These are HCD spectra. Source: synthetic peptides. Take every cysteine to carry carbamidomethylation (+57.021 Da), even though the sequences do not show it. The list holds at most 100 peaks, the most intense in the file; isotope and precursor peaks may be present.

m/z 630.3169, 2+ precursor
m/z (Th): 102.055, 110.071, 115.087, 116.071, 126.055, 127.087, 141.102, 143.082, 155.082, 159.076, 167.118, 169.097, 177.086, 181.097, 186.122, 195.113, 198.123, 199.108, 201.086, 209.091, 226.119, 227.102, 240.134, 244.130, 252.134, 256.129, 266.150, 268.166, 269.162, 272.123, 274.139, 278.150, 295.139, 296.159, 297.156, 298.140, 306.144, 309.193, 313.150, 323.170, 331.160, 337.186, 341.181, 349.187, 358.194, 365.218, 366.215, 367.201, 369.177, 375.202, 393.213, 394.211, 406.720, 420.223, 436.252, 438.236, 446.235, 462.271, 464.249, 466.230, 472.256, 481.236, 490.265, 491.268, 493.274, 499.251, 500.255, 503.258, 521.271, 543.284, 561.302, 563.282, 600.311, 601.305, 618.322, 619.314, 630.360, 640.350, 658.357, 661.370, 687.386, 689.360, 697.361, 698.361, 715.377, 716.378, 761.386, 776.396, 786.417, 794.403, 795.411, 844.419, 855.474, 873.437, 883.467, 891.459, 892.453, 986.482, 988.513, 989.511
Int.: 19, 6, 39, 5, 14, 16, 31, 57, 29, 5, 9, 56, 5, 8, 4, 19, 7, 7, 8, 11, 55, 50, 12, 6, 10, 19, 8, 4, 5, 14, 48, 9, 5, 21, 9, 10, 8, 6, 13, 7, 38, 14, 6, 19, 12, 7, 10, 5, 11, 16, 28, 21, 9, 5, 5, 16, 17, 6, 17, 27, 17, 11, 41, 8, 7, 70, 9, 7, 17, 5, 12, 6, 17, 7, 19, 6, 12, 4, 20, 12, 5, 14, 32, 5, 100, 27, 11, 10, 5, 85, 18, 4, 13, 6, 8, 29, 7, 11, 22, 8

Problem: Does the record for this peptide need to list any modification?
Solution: No modifications to list.

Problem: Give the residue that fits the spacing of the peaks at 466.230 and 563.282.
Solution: With a residue mass of 97.053, proline (P) matches the gap of 97.052.

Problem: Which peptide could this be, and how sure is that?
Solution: AAEPPPPTPAGPAS - firm

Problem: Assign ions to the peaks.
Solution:
102.055 → imm(E)
115.087 → a2
143.082 → b2
159.076 → y2-H2O
177.086 → y2
226.119 → internal PAG
244.130 → a3
256.129 → y3-H2O
272.123 → b3
274.139 → y3
278.150 → internal PPT-H2O
296.159 → internal PPT
297.156 → internal AGPA
298.140 → internal AEP
313.150 → y4-H2O
323.170 → internal PAGP
331.160 → y4
341.181 → a4
369.177 → b4
393.213 → internal PPPT
394.211 → internal PAGPA
438.236 → a5
464.249 → internal PPTPA
466.230 → b5
481.236 → y6-H2O
490.265 → internal PPPPT
491.268 → internal PPPPT M+1
499.251 → y6
500.255 → y6 M+1
521.271 → internal PPTPAG
561.302 → internal PPPTPA
563.282 → b6
761.386 → b8
776.396 → y9-H2O
794.403 → y9
795.411 → y9 M+1
891.459 → y10
988.513 → y11
989.511 → y11 M+1

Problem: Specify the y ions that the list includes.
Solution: y2, y3, y4, y6, y9, y10 and y11.